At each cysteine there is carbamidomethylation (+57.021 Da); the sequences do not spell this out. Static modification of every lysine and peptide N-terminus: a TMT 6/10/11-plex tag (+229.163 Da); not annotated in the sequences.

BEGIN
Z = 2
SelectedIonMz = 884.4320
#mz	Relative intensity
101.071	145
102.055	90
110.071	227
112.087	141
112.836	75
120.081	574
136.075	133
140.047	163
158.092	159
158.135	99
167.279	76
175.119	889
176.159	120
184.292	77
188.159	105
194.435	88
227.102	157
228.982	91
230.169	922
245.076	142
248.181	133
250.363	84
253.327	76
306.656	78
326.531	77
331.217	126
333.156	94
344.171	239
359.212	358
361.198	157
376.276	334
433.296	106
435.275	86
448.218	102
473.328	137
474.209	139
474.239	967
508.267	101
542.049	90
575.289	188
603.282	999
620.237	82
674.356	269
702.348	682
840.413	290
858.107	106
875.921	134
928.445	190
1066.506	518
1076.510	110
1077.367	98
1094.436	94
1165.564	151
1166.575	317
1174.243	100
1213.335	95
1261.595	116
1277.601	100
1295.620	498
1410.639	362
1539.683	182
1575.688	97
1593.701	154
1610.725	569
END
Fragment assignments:
m/z 101.071: immonium Q
m/z 102.055: immonium E
m/z 112.087: immonium R-NH3
m/z 120.081: immonium F
m/z 158.092: y1-NH3
m/z 175.119: y1
m/z 227.102: int PE
m/z 230.169: cleaved tag
m/z 245.076: int DE
m/z 331.217: a1
m/z 333.156: int FGQ
m/z 344.171: y2-NH3
m/z 359.212: b1
m/z 361.198: y2
m/z 474.239: b2
m/z 508.267: y3
m/z 575.289: a3
m/z 603.282: b3
m/z 674.356: a4
m/z 702.348: b4
m/z 840.413: y6
m/z 875.921: prec-NH3²⁺
m/z 928.445: b6
m/z 1066.506: y8
m/z 1277.601: y10-NH3
Assignment: EDEVPEFGQFWR, 99%
Modified residues: only the fixed ones | Formula: C79[13C]4H115N18[15N]O24 | Calculated mass: 1766.8467 Da | Error: +1.6 ppm | Backbone bonds with an ion: 8 of 11 | From protein: ATP synthase subunit b (NEMVEDRAFT_v1g203782, A7RXX3) | Location: 42-53 | Stretches of unproven order: P5-E6, F7-Q9

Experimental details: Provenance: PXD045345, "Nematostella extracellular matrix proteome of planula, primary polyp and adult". The sample was obtained from Nematostella vectensis. Experimental condition: material: decellularized mesoglea (extracellular matrix). Peptides were generated by digestion with trypsin. Data acquired on Q Exactive.